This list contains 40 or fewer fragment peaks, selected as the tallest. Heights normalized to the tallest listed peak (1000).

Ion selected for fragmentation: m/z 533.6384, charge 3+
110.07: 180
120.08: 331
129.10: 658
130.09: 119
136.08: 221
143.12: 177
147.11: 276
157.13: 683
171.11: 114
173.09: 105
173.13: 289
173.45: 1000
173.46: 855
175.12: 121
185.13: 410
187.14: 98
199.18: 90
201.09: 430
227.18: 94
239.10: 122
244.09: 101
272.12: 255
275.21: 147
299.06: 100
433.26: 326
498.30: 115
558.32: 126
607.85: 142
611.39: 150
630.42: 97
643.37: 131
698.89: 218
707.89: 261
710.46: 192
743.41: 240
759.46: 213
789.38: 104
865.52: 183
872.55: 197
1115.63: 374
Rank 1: LAEAVNELEELLKK
How sure: near certain, 99%
Chemical formula: C71H123N17O24
Precursor mass error: +0.4 ppm
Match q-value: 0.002
Protein: Fumarate reductase flavoprotein subunit (frdA, A0AA86AJI6)
Residues: 492-505
Taxon: Sulfurospirillum multivorans
Measured neutral mass: 1597.893 Da
Cleavage: one end was not made by the enzyme
Assigned peaks:
110.07: 180 (unassigned)
120.08: 331 (unassigned)
129.10: 658 (y1-H2O)
130.09: 119 (y1-NH3)
136.08: 221 (unassigned)
143.12: 177 (unassigned)
147.11: 276 (y1)
157.13: 683 (a2)
171.11: 114 (unassigned)
173.09: 105 (unassigned)
173.13: 289 (unassigned)
173.45: 1000 (unassigned)
173.46: 855 (unassigned)
175.12: 121 (unassigned)
185.13: 410 (b2)
187.14: 98 (unassigned)
199.18: 90 (unassigned)
201.09: 430 (unassigned)
227.18: 94 (unassigned)
239.10: 122 (unassigned)
244.09: 101 (unassigned)
272.12: 255 (int AEA)
275.21: 147 (y2)
299.06: 100 (unassigned)
433.26: 326 (unassigned)
498.30: 115 (unassigned)
558.32: 126 (y9++)
607.85: 142 (y10++)
611.39: 150 (unassigned)
630.42: 97 (y5)
643.37: 131 (y11++)
698.89: 218 (y12-H2O++)
707.89: 261 (y12++)
710.46: 192 (unassigned)
743.41: 240 (y13++)
759.46: 213 (y6)
789.38: 104 (unassigned)
865.52: 183 (unassigned)
872.55: 197 (y7)
1115.63: 374 (y9)

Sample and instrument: Species listed for the study: Sulfurospirillum multivorans and Sulfurospirillum cavolei NBRC 109482. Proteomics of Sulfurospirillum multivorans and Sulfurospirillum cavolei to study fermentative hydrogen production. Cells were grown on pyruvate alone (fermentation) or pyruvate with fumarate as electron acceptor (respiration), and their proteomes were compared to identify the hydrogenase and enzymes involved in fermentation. Protease used: trypsin. The instrument was Orbitrap Fusion, and the fragmentation method was HCD.